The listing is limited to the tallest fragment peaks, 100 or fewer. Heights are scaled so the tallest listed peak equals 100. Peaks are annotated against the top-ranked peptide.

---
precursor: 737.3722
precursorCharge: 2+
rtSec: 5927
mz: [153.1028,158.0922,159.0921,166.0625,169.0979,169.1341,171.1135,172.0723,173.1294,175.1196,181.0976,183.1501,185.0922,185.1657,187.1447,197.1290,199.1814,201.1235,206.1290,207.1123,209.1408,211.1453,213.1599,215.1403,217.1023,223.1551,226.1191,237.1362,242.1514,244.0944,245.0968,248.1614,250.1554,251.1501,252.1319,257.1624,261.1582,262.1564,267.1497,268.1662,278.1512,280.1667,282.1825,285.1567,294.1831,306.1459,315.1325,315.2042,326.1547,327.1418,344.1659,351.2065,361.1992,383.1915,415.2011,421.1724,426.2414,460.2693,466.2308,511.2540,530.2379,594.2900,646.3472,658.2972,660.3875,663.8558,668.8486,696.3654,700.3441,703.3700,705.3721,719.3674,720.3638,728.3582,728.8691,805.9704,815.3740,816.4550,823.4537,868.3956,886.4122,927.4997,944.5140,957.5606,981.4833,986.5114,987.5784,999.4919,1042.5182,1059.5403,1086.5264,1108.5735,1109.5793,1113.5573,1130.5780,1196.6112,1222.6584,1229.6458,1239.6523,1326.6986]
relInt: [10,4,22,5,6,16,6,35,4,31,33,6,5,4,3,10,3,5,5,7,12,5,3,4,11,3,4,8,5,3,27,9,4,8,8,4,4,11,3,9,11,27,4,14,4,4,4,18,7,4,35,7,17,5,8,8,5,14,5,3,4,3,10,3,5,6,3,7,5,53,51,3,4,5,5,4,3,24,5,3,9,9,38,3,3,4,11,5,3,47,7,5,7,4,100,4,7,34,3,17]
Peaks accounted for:
- 175.1196: y1
- 361.1992: y2
- 460.2693: y3
- 646.3472: y4
- 703.3700: y5
- 816.4550: y6
- 944.5140: y7
- 1059.5403: y8
- 1130.5780: y9
- 1229.6458: y10
- 1326.6986: y11
- 663.8558: y11++
- 245.0968: b2
- 344.1659: b3
- 415.2011: b4
- 158.0922: y1-NH3
- 1042.5182: y8-NH3
- 181.0976: b2-CH4SO
- 280.1667: b3-CH4SO
- 326.1547: b3-H2O
- 351.2065: b4-CH4SO
- 466.2308: b5-CH4SO
- 594.2900: b6-CH4SO
- 217.1023: a2
- 705.3721: p-CH4SO++
- 728.3582: p-H2O++
- 169.1341: PV-CO internal
- 171.1135: VA internal
- 197.1290: PV internal
- 242.1514: QI internal
- 244.0944: DQ internal
- 268.1662: PVA internal
- 315.1325: ADQ internal
- 383.1915: PVAD internal
- 511.2540: PVADQ internal
- 159.0921: imm W
Best candidate: M(+15.99)PVADQIGWVWR - firm
Modified residues: oxidation on M1; Elemental formula: C68H100N18O17S; Calculated monoisotopic mass: 1472.7235 Da; Precursor mass error: +4.3 ppm; Bond coverage: 11 of 11; Measured neutral mass: 1472.730 Da; Order not fixed by the main ion series: none
Probable co-eluting peptide: MAWSIADTNYFR, charge 2, m/z 737.84; its peaks: y5 700.3441, y6 815.3740, y7 886.4122, y8 999.4919, y9 1086.5264

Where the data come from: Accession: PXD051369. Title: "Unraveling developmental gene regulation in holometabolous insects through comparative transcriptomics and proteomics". The sample under study is from Bombyx mori. Sample conditions: material: whole animal; time: pupa, day 3 post-pupation; stage: pupa. The protease used was trypsin. Fragment spectra were generated by HCD and measured on Orbitrap Exploris 480.